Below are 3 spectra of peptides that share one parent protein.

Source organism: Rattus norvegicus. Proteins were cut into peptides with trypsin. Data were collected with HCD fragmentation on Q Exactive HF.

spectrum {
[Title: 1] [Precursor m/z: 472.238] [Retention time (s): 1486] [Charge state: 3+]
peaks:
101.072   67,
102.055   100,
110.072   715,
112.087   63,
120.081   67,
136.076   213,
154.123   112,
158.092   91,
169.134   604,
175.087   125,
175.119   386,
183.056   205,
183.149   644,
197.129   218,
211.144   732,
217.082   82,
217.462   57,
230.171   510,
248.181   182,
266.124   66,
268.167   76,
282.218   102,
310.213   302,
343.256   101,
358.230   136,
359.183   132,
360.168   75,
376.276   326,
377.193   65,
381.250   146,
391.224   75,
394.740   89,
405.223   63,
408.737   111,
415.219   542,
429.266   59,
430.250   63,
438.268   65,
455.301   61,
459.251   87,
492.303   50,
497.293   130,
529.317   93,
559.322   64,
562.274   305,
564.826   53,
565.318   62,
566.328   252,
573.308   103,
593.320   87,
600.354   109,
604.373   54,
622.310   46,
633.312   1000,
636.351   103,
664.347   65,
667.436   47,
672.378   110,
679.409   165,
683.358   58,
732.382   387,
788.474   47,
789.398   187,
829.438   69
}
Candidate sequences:
- (tmt)-EAYAEYHFR	99%
Fragment ions: {"102.055": "immonium E", "110.072": "immonium H", "112.087": "immonium R-17", "120.081": "immonium F", "136.076": "immonium Y", "158.092": "y1-17", "175.119": "y1", "230.171": "tag ion", "430.250": "b2", "459.251": "y3", "565.318": "a3", "593.320": "b3", "622.310": "y4", "636.351": "a4", "664.347": "b4"}

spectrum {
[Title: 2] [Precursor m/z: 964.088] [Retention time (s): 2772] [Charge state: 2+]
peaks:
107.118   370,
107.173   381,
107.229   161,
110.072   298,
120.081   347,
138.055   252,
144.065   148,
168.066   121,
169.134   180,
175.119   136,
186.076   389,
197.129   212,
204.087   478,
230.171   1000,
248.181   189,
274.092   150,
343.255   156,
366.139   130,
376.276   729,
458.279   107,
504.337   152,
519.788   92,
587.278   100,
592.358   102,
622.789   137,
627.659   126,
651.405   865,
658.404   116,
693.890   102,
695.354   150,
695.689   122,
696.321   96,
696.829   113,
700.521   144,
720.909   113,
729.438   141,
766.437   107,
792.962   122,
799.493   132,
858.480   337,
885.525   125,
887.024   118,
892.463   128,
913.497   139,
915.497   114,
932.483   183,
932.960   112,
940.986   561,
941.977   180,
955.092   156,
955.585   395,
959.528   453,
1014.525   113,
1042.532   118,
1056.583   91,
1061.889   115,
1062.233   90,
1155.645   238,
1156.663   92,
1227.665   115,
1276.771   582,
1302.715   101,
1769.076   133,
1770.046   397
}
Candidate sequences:
- (tmt)-LK(tmt)NSLFDFQK(tmt)	99%
Fragment ions: {"120.081": "immonium F", "230.171": "tag ion", "343.255": "b1", "376.276": "y1", "504.337": "y2", "651.405": "y3", "700.521": "b2", "766.437": "y4", "792.962": "y9^2", "913.497": "y5", "955.092": "precursor-18^2", "955.585": "precursor-17^2", "1227.665": "y8", "1276.771": "b7"}

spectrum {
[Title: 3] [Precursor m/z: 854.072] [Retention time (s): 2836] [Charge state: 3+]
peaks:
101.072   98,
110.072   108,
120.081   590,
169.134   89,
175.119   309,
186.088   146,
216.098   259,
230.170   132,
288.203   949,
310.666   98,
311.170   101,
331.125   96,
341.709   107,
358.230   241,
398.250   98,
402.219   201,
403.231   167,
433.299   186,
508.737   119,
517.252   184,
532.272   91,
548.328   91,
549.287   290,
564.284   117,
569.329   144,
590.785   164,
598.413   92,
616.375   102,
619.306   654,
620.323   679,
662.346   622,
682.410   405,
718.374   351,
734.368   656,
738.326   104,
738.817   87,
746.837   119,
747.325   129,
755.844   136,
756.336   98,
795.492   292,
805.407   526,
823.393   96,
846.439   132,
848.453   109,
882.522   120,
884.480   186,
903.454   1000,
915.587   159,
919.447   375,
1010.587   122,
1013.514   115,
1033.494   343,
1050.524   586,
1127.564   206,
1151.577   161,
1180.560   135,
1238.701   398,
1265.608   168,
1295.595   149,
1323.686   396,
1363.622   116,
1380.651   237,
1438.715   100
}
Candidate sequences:
- (tmt)-GDFANANNFDNTFGQVSEDLR	99%
Fragment ions: {"101.072": "immonium Q", "120.081": "immonium F", "175.119": "y1", "186.088": "AN internal", "216.098": "NT internal", "230.170": "tag ion", "288.203": "y2", "331.125": "DNT internal", "402.219": "b2", "403.231": "y3", "517.252": "y9-17^2", "532.272": "y4", "549.287": "b3", "619.306": "y5", "620.323": "b4", "718.374": "y6", "734.368": "b5", "755.844": "y13-17^2", "805.407": "b6", "846.439": "y7", "903.454": "y8", "919.447": "b7", "1033.494": "b8", "1050.524": "y9", "1151.577": "y10", "1180.560": "b9", "1265.608": "y11", "1295.595": "b10", "1363.622": "y12-17", "1380.651": "y12"}
Another precursor seems to contribute: (tmt)-QPNIISQLDPVNEHMLNTIR/3 at m/z 854.47, with b3 569.329, y5 616.375, b4 682.410, b5 795.492, b6 882.522, y7 884.480, b7 1010.587, y9 1127.564, b9 1238.701, y11 1323.686, y12 1438.715

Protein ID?
Fibrinogen alpha chain (Fga, P06399).

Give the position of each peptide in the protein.
LKNSLFDFQK (89-98), GDFANANNFDNTFGQVSEDLR (116-136), EAYAEYHFR (651-659).

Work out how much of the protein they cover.
5%, that is 40 of 782 residues.